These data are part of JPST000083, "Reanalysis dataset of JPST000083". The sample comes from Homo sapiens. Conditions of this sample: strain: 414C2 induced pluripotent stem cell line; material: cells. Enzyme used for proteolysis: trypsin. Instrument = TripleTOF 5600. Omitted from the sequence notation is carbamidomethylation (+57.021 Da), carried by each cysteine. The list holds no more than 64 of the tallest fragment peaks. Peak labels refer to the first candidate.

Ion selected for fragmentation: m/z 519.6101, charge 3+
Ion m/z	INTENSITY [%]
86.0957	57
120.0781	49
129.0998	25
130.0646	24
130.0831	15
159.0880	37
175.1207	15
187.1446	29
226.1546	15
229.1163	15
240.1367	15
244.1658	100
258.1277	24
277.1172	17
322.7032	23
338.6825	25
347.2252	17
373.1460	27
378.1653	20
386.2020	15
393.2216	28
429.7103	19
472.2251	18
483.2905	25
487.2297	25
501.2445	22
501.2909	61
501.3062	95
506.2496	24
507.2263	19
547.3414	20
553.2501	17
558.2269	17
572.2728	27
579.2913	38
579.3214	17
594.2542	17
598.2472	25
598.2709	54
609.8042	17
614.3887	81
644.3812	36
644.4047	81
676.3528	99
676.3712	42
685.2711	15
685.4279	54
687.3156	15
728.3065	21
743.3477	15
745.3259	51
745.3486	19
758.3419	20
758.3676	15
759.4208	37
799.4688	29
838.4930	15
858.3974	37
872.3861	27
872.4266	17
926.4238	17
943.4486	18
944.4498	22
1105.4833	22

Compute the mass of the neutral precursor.
The neutral mass is 1555.808 Da, from (m/z − 1.00728) × 3.

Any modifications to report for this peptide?
Negative.

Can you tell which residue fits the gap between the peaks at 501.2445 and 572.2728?
The gap equals 71.0283 and corresponds to alanine (A), which has a residue mass of 71.0371.

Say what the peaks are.
m/z 86.0957: imm. L/I
m/z 226.1546: y2-H2O
m/z 244.1658: y2
m/z 472.2251: b8 2+
m/z 483.2905: y5-H2O
m/z 501.2445: b4
m/z 501.3062: y5
m/z 572.2728: b5
m/z 614.3887: y6
m/z 685.4279: y7
m/z 758.3676: b6
m/z 799.4688: y8
m/z 926.4238: b8-NH3
m/z 943.4486: b8
m/z 944.4498: b8 iso1

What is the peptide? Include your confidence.
AKWDAWNALGSLPK 99%

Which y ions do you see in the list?
y2, y5, y6, y7 and y8.